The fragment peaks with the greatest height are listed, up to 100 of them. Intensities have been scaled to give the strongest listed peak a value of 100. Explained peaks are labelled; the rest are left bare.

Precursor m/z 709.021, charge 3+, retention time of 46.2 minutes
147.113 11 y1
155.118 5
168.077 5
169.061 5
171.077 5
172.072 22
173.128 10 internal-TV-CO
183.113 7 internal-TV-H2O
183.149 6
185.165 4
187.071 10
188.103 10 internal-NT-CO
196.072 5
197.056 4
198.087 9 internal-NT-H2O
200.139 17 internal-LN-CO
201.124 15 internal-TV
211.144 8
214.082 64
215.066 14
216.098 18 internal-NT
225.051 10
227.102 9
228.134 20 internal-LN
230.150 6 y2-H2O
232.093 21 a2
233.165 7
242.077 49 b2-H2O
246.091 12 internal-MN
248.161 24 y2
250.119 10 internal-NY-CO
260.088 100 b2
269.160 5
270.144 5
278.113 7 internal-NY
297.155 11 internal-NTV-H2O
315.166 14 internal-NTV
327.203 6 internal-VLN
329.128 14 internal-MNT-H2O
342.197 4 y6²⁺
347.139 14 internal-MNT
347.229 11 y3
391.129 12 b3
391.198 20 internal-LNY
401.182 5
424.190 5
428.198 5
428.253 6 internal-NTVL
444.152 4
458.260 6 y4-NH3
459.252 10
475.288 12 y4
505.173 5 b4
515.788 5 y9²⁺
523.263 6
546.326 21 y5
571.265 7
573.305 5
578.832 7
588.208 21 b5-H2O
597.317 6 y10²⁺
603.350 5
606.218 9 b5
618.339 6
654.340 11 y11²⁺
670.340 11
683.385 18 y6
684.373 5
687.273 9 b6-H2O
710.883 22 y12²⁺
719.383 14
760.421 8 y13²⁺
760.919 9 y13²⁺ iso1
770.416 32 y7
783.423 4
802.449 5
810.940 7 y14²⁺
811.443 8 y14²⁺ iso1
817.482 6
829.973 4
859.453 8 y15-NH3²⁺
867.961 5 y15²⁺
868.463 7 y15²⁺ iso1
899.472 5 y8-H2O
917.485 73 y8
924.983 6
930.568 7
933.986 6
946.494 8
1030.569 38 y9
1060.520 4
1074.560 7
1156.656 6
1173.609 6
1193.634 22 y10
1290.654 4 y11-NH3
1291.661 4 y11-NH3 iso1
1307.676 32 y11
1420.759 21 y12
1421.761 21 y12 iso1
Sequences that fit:
1. (+57.02)-SDMNTVLNYIFSHAQVTK	favoured, 65%
2. SD(+57.02)MNTVLNYIFSHAQVTK	outside chance, 5%
3. none of these	outside chance, 30%
These differ only in where the modification sits.

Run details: Material from Homo sapiens was analysed. The sample: strain: HepG2; material: cells; genotype: overexpression of Flag/SBP-tagged PHF2; extract: streptavidin affinity pull-down; treatment: bait: Flag/SBP-PHF2. The proteins were cleaved with trypsin. Spectra were acquired by HCD fragmentation; the instrument was Q Exactive.